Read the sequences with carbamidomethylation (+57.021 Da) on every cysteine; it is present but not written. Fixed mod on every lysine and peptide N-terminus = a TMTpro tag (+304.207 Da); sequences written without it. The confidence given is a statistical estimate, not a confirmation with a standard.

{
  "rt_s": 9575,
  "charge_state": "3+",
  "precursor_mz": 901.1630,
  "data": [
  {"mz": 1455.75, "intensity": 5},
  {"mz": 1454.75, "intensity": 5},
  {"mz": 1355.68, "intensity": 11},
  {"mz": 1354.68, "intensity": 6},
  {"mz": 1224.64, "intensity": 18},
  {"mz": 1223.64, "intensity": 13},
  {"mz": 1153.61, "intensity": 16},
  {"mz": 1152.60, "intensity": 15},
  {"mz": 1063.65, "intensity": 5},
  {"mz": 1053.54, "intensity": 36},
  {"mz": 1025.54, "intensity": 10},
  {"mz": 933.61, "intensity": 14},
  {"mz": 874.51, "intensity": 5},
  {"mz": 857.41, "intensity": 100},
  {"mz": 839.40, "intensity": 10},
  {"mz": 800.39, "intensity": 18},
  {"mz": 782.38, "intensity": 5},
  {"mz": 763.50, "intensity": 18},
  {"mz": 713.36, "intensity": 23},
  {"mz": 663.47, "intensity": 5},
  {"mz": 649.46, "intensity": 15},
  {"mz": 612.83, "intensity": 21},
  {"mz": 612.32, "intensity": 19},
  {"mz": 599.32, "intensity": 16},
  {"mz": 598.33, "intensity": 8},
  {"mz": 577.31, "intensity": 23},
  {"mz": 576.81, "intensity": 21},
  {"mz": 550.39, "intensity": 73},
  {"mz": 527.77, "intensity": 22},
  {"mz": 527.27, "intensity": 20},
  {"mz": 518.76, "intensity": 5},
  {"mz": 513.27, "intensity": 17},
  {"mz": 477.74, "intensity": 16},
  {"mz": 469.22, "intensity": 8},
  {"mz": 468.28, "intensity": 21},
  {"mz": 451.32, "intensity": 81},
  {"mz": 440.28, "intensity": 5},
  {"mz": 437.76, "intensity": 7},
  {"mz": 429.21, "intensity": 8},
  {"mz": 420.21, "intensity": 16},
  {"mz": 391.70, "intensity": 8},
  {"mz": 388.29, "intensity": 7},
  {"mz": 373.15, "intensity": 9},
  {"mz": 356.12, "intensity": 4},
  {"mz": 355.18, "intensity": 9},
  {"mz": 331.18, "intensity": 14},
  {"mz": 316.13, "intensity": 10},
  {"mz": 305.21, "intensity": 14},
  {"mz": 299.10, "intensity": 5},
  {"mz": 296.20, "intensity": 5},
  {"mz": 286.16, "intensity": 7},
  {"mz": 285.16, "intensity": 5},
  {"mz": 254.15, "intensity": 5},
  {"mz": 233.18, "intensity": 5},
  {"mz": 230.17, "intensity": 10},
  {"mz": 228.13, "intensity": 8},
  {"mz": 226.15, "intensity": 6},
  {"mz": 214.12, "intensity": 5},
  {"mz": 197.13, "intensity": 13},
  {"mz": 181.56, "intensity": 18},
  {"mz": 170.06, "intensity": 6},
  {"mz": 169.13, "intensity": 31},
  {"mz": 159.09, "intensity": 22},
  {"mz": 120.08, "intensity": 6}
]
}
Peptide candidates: {"YMNSGPVVAMVWEGLNVVK": "confident"}
PTMs: only the fixed ones
Chemical formula: C111[13C]14H199N25[15N]4O32S2
Precursor error: +1.6 ppm
Share of listed intensity explained: 66%
Bond coverage: 15 of 18
Residues whose order the peaks leave open: V11-E13, G14-L15
Ion assignments: 857.41 (b5), 451.32 (y1), 550.39 (y2), 1053.54 (b7), 169.13 (int. PV-CO), 713.36 (b3), 159.09 (imm W), 468.28 (b1), 1224.64 (b9 13C), 763.50 (y4), 800.39 (b4), 599.32 (b2), 1153.61 (b8 13C), 649.46 (y3), 1152.60 (b8), 305.21 (whole tag), 933.61 (y6), 1223.64 (b9), 197.13 (int. PV), 839.40 (b5-H2O), 1025.54 (a7), 316.13 (int. WE), 373.15 (int. WEG), 228.13 (int. LN), 286.16 (int. VW), 1354.68 (b10), 296.20 (int. PVV), 874.51 (y13++), 214.12 (int. NV), 254.15 (int. GPV), 285.16 (int. GLN), 440.28 (a1), 782.38 (b4-H2O)

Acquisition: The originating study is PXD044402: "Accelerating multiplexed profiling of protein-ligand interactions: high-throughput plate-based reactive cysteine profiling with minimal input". The sample was prepared from Homo sapiens. The sample: strain: HEK293T; material: cell lysate; extract: DBIA-labelled cysteine peptides, streptavidin enrichment. Peptides were produced with trypsin as the protease. Fragmentation was carried out by HCD, with Orbitrap Eclipse as the instrument.